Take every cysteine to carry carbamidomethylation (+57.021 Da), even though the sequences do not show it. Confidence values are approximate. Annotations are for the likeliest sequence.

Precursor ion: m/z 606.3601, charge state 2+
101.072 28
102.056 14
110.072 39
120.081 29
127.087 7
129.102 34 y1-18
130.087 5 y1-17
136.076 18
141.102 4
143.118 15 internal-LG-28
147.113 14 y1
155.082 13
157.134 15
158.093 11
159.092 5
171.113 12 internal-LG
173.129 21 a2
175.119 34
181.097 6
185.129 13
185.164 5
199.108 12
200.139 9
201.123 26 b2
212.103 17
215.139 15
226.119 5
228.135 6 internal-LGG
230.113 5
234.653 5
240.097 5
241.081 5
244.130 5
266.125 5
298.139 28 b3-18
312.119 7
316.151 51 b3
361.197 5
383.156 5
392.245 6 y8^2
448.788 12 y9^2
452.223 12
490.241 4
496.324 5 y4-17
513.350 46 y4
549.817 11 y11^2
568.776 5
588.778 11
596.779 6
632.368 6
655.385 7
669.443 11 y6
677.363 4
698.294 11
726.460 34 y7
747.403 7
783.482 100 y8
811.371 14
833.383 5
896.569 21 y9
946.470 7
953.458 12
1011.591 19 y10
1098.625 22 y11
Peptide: ISDLGGGVPLRK
P(correct): 99%
Other contenders: -
Modifications: none
Elemental formula: C53H94N16O16
Monoisotopic mass: 1210.7034 Da
Precursor mass error: +1.9 ppm
Protein match: [Pyruvate dehydrogenase (acetyl-transferring)] kinase isozyme 3, mitochondrial (PDK3, Q15120)
Protein positions: 285-296
Order taken from the database: G7-V8, P9-R11

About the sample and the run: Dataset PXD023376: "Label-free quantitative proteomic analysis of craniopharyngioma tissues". The sample material stems from Homo sapiens. The sample: material: tumor tissue; clinical group: papillary craniopharyngioma. The protease here was trypsin. The instrument in this experiment was Q Exactive Plus; ions were fragmented by HCD.